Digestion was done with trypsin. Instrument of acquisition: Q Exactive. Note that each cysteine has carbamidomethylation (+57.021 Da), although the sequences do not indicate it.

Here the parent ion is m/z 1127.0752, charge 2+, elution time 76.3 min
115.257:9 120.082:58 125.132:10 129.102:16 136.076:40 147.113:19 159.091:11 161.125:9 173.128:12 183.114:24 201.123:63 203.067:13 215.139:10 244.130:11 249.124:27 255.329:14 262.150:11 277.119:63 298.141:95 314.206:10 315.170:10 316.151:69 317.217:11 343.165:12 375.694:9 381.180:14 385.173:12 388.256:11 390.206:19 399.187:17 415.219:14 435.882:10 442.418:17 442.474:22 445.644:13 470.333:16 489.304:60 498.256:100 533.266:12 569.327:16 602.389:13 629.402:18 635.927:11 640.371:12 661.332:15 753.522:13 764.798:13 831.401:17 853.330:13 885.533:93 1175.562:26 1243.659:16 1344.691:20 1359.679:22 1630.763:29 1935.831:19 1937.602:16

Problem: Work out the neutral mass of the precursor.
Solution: 2252.136 Da, calculated as (m/z − 1.00728) × 2.

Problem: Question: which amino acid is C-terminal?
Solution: K (lysine).

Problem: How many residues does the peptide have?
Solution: The peptide has 21 residues.

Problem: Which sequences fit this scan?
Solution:
  DSLVTVMYTDNEPSVITAAVK - secure

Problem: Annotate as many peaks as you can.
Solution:
| m/z | ion |
|---|---|
| 129.102 | y1-18 |
| 136.076 | imm(Y) |
| 147.113 | y1 |
| 173.128 | internal SL-28 |
| 183.114 | internal SL-18 |
| 201.123 | internal SL |
| 203.067 | b2 |
| 215.139 | internal IT |
| 244.130 | internal TAA |
| 298.141 | b3-18 |
| 314.206 | internal LVT |
| 316.151 | b3 |
| 317.217 | y3 |
| 388.256 | y4 |
| 415.219 | b4 |
| 489.304 | y5 |
| 498.256 | b5-18 |
| 569.327 | internal PSVITA |
| 602.389 | y6 |
| 885.533 | y9 |
| 1243.659 | y12 |
| 1344.691 | y13 |

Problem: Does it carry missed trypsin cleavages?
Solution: The peptide contains none.

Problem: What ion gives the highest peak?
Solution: The annotation at m/z 498.256 is b5-18, which stands for the first 5 residues (DSLVT), charge 1+ after loss of water.

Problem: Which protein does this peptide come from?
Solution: HEAT repeat domain-containing protein (HMPREF9195_01524, A0AA87NPX7, Treponema medium), residues 135 to 155.

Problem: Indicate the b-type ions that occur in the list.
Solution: b2, b3 and b4.